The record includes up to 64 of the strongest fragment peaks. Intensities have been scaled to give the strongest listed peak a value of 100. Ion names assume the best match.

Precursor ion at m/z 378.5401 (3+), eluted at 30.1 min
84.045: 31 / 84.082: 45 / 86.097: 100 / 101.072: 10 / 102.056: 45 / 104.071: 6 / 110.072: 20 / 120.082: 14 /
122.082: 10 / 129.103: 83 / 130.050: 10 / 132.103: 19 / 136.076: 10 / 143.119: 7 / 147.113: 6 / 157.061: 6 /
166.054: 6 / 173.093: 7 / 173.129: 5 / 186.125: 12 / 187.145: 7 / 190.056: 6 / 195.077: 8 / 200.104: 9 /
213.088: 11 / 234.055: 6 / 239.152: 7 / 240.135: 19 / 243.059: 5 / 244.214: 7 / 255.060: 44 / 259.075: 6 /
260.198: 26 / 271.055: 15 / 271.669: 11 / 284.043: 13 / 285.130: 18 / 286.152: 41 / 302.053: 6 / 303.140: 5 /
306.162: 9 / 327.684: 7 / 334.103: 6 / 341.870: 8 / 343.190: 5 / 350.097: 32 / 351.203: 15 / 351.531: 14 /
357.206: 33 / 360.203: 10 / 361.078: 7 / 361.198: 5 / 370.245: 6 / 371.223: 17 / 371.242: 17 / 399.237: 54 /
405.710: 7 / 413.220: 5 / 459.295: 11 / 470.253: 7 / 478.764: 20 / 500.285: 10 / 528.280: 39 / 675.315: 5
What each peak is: 86.10 (Imm-L/I) | 399.24 (b3) | 84.08 (Imm-K-NH3) | 102.06 (Imm-E) | 286.15 (b2) | 528.28 (b4) | 357.21 (precursor-CH4SO+++) | 84.05 (Imm-E-H2O) | 260.20 (y2) | 132.10 (y1) | 371.24 (a3) | 459.30 (y4) | 101.07 (Imm-Q) | 500.29 (a4) | 370.25 (y3-H2O) | 675.32 (b5)
Likeliest peptide: REIEM[+15.9949]AQKL
Confidence: 99%
Modifications: oxidation on M5
Monoisotopic mass: 1132.5910 Da
Precursor mass error: +6.5 ppm
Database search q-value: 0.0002
Protein: Focal adhesion kinase 1 (PTK2, Q05397)
Residues: 981-989
Residues the ladder does not order: R1-E2, A6-Q7

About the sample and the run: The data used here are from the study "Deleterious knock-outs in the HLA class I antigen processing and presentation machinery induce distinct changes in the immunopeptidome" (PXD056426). The sample originates from Homo sapiens. Recorded for this sample: strain: HAP1; material: cultured cells; extract: HLA class I immunopeptides (W6/32 immunoprecipitation). The peptides went into the measurement without being digested by a protease. Fragmentation: HCD; instrument: Q Exactive HF.